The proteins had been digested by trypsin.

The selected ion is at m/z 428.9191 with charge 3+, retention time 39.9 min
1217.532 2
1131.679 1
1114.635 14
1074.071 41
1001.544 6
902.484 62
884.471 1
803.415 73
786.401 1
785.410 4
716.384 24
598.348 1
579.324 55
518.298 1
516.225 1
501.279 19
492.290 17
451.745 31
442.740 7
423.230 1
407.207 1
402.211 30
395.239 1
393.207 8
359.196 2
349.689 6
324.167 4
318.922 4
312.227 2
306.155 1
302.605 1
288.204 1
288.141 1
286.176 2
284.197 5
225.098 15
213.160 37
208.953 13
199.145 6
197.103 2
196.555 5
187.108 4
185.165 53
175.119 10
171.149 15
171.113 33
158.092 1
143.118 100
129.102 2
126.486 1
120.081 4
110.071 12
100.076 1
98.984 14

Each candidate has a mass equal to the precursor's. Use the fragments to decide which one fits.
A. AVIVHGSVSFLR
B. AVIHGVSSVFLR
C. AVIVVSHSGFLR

Final answer: C, AVIVVSHSGFLR. Matching b and y ions: 9 for A, 7 for B and 14 for C.

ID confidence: 0.99
Peak annotations: 175.119: y_1 | 288.204: y_2 | 492.290: y_4 | 579.324: y_5 | 716.384: y_6 | 803.415: y_7 | 402.211: y_7++ | 902.484: y_8 | 451.745: y_8++ | 1001.544: y_9 | 501.279: y_9++ | 1114.635: y_10 | 171.113: b_2 | 284.197: b_3 | 158.092: y_1-NH3 | 349.689: y_6-H2O++ | 785.410: y_7-H2O | 393.207: y_7-H2O++ | 884.471: y_8-H2O | 442.740: y_8-H2O++ | 598.348: y_11-H2O++ | 143.118: a_2 | 171.149: VV-CO internal | 185.165: VI-CO internal | 187.108: VS internal | 197.103: SH-CO internal | 199.145: VV internal | 213.160: VI internal | 225.098: SH internal | 286.176: VVS internal | 306.155: VSH-H2O internal | 312.227: VIV internal | 324.167: VSH internal | 110.071: imm. H | 120.081: imm. F